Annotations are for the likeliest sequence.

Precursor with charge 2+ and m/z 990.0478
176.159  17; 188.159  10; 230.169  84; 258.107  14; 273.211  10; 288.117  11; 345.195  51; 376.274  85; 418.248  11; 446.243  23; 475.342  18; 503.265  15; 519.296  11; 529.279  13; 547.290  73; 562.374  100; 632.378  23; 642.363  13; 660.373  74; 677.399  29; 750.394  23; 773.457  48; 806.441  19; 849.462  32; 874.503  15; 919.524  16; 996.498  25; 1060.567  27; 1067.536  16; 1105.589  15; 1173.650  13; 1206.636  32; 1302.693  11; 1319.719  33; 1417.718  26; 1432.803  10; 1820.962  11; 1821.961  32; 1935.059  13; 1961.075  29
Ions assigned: 376.274 is y1 +K(tmt); 475.342 is y2 +V; 562.374 is y3 +S; 677.399 is y4 +D; 806.441 is y5 +E; 919.524 is y6 +L; 1105.589 is y8 +DA; 1206.636 is y9 +T; 1319.719 is y10 +L; 1432.803 is y11 +I; 345.195 is b1 +(tmt)-D; 446.243 is b2 +T; 547.290 is b3 +T; 660.373 is b4 +I; 773.457 is b5 +L; 874.503 is b6 +T; 1060.567 is b8 +DA; 1173.650 is b9 +L; 1302.693 is b10 +E; 1417.718 is b11 +D; 529.279 is b3-H2O; 642.363 is b4-H2O; 418.248 is a2; 519.296 is a3; 632.378 is a4; 288.117 is internal-TDA; 230.169 is cleaved tag
Possible sequences:
  (tmt)-DTTILTDALEDSVK(tmt) (prob. 0.99)
Theoretical neutral mass: 1978.0876 Da; Error: -3.3 ppm; Stretches of unproven order: D7-A8

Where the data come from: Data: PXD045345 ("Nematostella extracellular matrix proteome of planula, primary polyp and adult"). organism=Nematostella vectensis. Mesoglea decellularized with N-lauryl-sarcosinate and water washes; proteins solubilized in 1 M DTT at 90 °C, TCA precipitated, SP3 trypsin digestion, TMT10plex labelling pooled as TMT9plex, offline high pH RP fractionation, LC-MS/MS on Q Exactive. Experimental condition: material: decellularized mesoglea (extracellular matrix). Enzymatic digestion was performed using trypsin. Measurements were performed with Q Exactive as the instrument.